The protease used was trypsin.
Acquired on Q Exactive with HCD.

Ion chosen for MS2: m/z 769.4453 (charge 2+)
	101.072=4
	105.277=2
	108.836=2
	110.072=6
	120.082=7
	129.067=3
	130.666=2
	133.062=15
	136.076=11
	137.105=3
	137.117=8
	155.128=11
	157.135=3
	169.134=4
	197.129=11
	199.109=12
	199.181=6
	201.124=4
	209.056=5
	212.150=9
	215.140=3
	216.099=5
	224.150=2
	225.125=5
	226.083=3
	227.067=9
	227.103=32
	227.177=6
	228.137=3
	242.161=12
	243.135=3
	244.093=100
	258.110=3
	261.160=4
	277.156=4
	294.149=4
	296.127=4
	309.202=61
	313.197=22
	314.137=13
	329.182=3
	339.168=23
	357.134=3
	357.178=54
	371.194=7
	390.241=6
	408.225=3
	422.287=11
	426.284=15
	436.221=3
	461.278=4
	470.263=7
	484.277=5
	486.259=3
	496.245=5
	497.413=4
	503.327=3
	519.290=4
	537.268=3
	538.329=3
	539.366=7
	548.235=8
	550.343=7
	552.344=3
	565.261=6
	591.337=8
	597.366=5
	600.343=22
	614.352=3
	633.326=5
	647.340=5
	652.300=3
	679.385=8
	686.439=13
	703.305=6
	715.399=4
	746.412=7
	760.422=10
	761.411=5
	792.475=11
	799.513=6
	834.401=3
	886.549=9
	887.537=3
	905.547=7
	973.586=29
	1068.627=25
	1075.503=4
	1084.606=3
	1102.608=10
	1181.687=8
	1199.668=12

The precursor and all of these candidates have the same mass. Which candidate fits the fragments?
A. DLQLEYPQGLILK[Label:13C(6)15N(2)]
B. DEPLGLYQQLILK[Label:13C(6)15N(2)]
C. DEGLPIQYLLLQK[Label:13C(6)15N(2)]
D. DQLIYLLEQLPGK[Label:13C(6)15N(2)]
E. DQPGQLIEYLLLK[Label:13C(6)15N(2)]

Option: D; peptide: DQLIYLLEQLPGK[Label:13C(6)15N(2)]. How many b and y ions does each candidate match? 5 for A, 1 for B, 1 for C, 15 for D and 2 for E.

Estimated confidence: 99%
Assigned peaks:
imm Q	101.072
imm Y	136.076
y1-H2O	137.117
y1	155.128
LI-CO internal	199.181
y2	212.150
LE-CO internal	215.140
a2	216.099
LE-H2O internal	225.125
b2-H2O	226.083
b2-NH3	227.067
LI internal	227.177
LE internal	243.135
b2	244.093
EQ internal	258.110
IY internal	277.156
y3	309.202
a3	329.182
b3-H2O	339.168
b3	357.178
LEQ internal	371.194
LIY internal	390.241
y4	422.287
b4	470.263
LLEQ internal	484.277
LIYL internal	503.327
y5	550.343
b5	633.326
y6	679.385
b6	746.412
y7	792.475
y8-H2O	887.537
y8	905.547
y9	1068.627
y10	1181.687